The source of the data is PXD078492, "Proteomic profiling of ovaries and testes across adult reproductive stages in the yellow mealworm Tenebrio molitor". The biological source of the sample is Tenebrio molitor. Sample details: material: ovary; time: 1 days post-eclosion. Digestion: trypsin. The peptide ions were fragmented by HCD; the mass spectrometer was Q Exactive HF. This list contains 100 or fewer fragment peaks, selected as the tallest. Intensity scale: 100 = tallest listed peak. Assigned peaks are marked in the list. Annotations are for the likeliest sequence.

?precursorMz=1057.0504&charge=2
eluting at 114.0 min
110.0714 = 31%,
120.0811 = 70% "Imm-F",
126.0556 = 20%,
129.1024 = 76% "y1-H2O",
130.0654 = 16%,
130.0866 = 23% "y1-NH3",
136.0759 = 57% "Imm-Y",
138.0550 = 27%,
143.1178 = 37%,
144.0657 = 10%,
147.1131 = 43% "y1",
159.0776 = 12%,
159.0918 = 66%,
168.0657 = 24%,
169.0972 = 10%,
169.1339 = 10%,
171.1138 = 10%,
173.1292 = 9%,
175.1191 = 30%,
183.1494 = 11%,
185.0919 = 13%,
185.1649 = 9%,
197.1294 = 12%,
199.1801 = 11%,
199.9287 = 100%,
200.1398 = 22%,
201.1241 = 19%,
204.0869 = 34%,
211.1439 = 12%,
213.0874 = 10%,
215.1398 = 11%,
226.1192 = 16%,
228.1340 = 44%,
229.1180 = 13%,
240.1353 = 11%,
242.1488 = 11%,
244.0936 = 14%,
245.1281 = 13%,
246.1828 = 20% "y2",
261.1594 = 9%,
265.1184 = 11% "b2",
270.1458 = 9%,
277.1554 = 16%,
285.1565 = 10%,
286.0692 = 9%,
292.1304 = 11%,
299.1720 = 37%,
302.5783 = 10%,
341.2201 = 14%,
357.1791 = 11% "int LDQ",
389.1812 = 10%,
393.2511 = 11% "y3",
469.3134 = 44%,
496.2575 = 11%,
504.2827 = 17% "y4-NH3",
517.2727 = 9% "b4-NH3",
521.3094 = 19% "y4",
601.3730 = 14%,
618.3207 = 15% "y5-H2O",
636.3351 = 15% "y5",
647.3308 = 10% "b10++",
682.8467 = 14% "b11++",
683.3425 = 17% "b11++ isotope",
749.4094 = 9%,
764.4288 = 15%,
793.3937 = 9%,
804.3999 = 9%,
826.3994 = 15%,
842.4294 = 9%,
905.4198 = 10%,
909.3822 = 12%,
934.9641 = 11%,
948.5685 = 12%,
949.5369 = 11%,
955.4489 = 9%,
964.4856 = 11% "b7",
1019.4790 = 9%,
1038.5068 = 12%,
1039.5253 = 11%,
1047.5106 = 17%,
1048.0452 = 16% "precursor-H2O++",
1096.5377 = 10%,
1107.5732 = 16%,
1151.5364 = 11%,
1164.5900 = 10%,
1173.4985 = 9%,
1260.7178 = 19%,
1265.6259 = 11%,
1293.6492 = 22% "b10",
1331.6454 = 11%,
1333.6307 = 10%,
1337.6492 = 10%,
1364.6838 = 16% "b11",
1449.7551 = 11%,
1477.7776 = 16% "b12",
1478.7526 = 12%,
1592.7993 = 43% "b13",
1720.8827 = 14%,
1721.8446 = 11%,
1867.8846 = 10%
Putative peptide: YTLRE[Carbamidomethyl]PFSIEALDQFVK (prob. 60%); or YTLREPFSIE[Carbamidomethyl]ALDQFVK (prob. 10%)
The peaks do not settle the modification site.